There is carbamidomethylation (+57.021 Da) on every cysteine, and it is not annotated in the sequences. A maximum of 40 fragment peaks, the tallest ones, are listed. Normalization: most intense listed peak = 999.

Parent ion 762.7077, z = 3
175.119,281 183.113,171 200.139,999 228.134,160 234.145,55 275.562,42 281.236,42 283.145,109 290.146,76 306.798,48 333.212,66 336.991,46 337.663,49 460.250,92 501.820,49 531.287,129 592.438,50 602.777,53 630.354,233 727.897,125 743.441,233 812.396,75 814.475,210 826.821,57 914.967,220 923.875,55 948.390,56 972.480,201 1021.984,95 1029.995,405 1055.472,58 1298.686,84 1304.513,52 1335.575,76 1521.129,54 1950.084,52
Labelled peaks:
  175.119 y1
  290.146 y2
  460.250 y4
  531.287 y5
  630.354 y6
  743.441 y7
  814.475 y8
  1298.686 y12
  727.897 y13++
  914.967 y17++
  972.480 y18++
  1029.995 y19++
  228.134 b2
  1335.575 b12
  200.139 a2
Best match: NIDDGTTDRPYSHALVAGIDR
Probability correct: 99%
Chemical formula: C96H152N30O35
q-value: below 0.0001
From protein: 60S ribosomal protein L27 (rpl27, A0A8C4I127)
Location: 28-48
Organism: Dicentrarchus labrax
Measured neutral mass: 2285.101 Da

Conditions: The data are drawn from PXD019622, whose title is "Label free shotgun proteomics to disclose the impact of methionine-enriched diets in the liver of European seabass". Sample from Dicentrarchus labrax. Sample details: material: liver; time: 85 days of feeding. Digest: trypsin. The spectra were recorded on Q Exactive.